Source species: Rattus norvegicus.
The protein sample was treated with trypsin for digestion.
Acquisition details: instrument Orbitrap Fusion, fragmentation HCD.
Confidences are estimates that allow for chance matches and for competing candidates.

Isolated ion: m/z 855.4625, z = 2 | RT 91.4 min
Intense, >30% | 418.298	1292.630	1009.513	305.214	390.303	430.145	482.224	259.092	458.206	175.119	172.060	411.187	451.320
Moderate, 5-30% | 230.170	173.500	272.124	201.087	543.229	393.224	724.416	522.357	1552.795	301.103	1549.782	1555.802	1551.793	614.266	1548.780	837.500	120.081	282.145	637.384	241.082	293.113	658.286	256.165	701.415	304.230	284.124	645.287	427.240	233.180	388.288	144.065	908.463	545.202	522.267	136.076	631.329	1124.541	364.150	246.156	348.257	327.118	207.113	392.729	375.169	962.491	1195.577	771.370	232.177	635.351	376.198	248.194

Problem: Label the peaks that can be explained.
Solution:
120.081: F immonium
175.119: y1
246.156: y2
284.124: int(PAD)
305.214: whole tag
375.169: int(TC[Carbamidomethyl]L)
376.198: y3-NH3
390.303: a1
393.224: y3
418.298: b1
522.267: y4
545.202: int(PADTC[Carbamidomethyl])
635.351: y5
658.286: int(PADTC[Carbamidomethyl]L)
701.415: b4
908.463: y7
962.491: b6
1009.513: y8
1124.541: y9
1195.577: y10
1292.630: y11

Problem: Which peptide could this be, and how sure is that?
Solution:
* [TMTpro]-LPADTC[Carbamidomethyl]LLEFAR: 0.99

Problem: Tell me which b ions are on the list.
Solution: b1, b4 and b6.

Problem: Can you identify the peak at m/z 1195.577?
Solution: The m/z 1195.577 peak is y10, meaning the last 10 residues (ADTCLLEFAR), charge 1+.

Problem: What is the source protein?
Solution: Lysophosphatidylcholine acyltransferase 1 (Lpcat1, Q1HAQ0), residues 325 to 336 (other genes whose proteins hold it: 1).

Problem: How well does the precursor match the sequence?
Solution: Against the calculated m/z of 855.4644, the error is -2.2 ppm.